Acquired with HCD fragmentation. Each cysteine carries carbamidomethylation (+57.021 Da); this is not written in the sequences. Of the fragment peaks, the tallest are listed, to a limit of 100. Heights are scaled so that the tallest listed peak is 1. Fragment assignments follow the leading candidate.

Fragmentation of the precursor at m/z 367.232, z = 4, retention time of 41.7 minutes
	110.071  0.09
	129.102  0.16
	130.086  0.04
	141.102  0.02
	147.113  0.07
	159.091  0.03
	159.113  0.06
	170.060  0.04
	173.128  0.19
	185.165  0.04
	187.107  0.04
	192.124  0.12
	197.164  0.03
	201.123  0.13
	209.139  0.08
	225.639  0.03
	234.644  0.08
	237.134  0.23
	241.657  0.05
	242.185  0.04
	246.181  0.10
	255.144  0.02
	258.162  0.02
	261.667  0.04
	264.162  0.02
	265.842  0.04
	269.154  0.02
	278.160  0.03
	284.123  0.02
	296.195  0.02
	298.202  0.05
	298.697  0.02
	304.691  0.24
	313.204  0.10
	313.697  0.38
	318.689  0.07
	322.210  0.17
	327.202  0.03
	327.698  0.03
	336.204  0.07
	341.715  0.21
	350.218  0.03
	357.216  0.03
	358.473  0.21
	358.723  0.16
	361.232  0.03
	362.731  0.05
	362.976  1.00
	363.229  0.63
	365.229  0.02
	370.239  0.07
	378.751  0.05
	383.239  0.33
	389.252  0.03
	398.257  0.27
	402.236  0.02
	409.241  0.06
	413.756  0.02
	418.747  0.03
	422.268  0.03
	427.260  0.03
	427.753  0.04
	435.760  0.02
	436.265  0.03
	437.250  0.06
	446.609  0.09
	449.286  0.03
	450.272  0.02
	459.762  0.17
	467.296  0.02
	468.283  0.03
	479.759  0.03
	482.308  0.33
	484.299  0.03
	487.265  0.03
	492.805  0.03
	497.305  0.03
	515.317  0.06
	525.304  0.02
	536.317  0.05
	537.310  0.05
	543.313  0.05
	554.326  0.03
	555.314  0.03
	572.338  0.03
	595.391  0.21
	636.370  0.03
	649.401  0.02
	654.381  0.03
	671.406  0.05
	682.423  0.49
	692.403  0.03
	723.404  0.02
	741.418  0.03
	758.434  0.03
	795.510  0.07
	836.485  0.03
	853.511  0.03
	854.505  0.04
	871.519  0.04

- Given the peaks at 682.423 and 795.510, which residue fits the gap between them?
  Gap: 113.087 | Match: leucine or isoleucine (L/I) | Residue mass: 113.084

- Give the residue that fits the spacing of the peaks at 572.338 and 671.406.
  The distance between the peaks is 99.068, which fits the residue mass of valine (V), 99.068.

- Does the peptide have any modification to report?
  Modifications to report: none.

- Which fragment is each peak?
  147.11 [y1], 246.18 [y2], 383.24 [y3], 192.12 [y3 2+], 482.31 [y4], 241.66 [y4 2+], 595.39 [y5], 298.20 [y5 2+], 682.42 [y6], 341.72 [y6 2+], 795.51 [y7], 398.26 [y7 2+], 265.84 [y7 3+], 446.61 [y12 3+], 242.19 [b2], 572.34 [b5], 671.41 [b6], 336.20 [b6 2+], 871.52 [b8], 436.27 [b8 2+], 492.81 [b9 2+], 129.10 [y1-H2O], 130.09 [y1-NH3], 365.23 [y3-H2O], 389.25 [y7-H2O 2+], 467.30 [b4-H2O], 468.28 [b4-NH3], 234.64 [b4-NH3 2+], 554.33 [b5-H2O], 555.31 [b5-NH3], 278.16 [b5-NH3 2+], 654.38 [b6-NH3], 327.20 [b6-H2O 2+], 853.51 [b8-H2O], 427.26 [b8-H2O 2+], 427.75 [b8-NH3 2+], 362.73 [precursor-H2O 4+], 362.98 [precursor-NH3 4+], 159.11 [int. SV-CO], 173.13 [int. LS-CO], 187.11 [int. SV], 201.12 [int. LS], 209.14 [int. VH-CO], 237.13 [int. VH], 350.22 [int. LVH], 437.25 [int. SLVH], 449.29 [int. LVHV], 110.07 [imm. H], 363.23 [precursor-NH3 4+ M+1]

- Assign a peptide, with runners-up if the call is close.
  KLKDSVLSLVHVK (near certain)

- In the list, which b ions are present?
  b2, b5, b6, b8 and b9.